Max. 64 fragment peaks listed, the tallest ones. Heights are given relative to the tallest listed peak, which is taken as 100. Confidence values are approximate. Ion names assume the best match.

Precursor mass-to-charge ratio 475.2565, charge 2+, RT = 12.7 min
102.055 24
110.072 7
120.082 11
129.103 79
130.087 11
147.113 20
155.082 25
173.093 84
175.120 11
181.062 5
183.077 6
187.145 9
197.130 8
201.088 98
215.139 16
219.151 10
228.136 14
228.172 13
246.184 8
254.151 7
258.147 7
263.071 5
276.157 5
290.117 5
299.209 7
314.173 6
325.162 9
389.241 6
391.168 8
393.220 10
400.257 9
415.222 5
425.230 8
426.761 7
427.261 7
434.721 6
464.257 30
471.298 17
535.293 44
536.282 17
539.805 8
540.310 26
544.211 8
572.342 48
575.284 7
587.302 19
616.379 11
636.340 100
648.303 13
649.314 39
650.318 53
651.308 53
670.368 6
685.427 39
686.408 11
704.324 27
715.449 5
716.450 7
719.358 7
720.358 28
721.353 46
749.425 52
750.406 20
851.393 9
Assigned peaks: 147.113 (y1) | 246.184 (y2) | 393.220 (y3) | 464.257 (y4) | 535.293 (y5) | 636.340 (y6) | 749.425 (y7) | 201.088 (b2) | 314.173 (b3) | 415.222 (b4) | 704.324 (b7) | 129.103 (y1-H2O) | 130.087 (y1-NH3) | 228.172 (y2-H2O) | 400.257 (y4-CH4SO) | 471.298 (y5-CH4SO) | 572.342 (y6-CH4SO) | 685.427 (y7-CH4SO) | 183.077 (b2-H2O) | 173.093 (a2) | 290.117 (internal AAM[+15.9949]) | 391.168 (internal TAAM[+15.9949]) | 102.055 (immonium E)
ID: AEITAAM[+15.9949]VK
Probability correct: 0.99
Runners-up: nothing close
Chemical formula: C40H72N10O14S | Precursor mass error: +3.6 ppm | Explained intensity: 56% | Cleavages seen: 7 of 8 | Measured neutral mass: 948.498 Da | Order taken from the database: A1-E2

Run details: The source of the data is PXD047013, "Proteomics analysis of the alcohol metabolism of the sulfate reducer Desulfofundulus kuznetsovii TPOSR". Sample source (organism): Desulfofundulus sp. TPOSR. Conditions of this sample: strain: TPOSR (DSM 110707); genome: GCF_011393055.1; material: cells; treatment: lactate (20 mM) as electron donor; time: mid-exponential phase. Digestion protease: trypsin. Fragment spectra were generated by HCD and measured on Orbitrap Exploris 480.